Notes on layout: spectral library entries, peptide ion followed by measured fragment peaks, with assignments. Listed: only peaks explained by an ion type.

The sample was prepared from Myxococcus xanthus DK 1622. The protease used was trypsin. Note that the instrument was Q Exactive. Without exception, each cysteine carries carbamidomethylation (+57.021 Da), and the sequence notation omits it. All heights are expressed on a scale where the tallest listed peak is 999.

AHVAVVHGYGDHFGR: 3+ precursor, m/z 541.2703
120.081 52 Imm-F
136.076 52 Imm-Y
175.119 99 y(1)
181.108 251 a(2)
195.088 52 HG internal
209.103 999 b(2)
232.140 52 y(2)
237.134 134 HV internal
258.638 23 y(4)++
270.181 169 VAV internal
290.161 38 b(3)-H2O
294.156 27 VHG internal
308.172 223 b(3)
336.204 22 VVH internal
357.706 51 b(7)++
379.207 146 b(4)
386.217 55 b(8)++
407.240 86 HVAV internal
454.703 55 y(8)++
514.230 36 y(9)-H2O++
516.268 326 y(4)
517.591 75 y(14)+++
523.233 312 y(9)++
572.767 82 y(10)++
577.345 79 b(6)
622.302 36 b(12)++
631.294 26 y(5)
657.819 141 y(12)++
688.316 144 y(6)
707.355 129 y(13)++
851.378 134 y(7)
908.400 533 y(8)
1045.460 204 y(9)
1144.528 52 y(10)
Assignment confidence: 0.99

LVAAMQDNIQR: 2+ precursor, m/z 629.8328
101.071 77 Imm-Q
104.053 380 Imm-M
115.087 101 AA-CO internal
143.082 100 AA internal
143.118 47 VA-CO internal
171.113 74 VA internal
175.090 155 AM-CO internal
175.119 371 y(1)
185.165 999 a(2)
203.085 65 AM internal
213.160 648 b(2)
242.150 64 IQ internal
260.106 44 MQ internal
274.122 48 AAM internal
284.197 306 b(3)
303.178 94 y(2)
355.235 75 b(4)
452.718 53 y(7)++
530.306 157 y(4)
645.334 194 y(5)
756.366 69 y(6)-NH3
773.390 313 y(6)
904.430 358 y(7)
975.466 268 y(8)
1046.505 745 y(9)
Assignment confidence: 0.99

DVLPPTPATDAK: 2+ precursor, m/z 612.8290
86.097 999 Imm-L/I
129.102 529 y(1)-H2O
130.086 163 y(1)-NH3
147.113 245 y(1)
171.113 91 PT-CO internal
183.149 106 LP-CO internal
187.108 404 a(2)
199.108 100 PT internal
201.123 69 y(2)-NH3
211.144 79 LP internal
215.103 548 b(2)
218.150 365 y(2)
296.161 43 PPT internal
400.714 83 y(8)++
434.230 36 y(4)
449.237 804 y(9)++
602.318 219 y(6)
703.361 45 y(7)
800.416 236 y(8)
897.468 541 y(9)
Assignment confidence: 0.99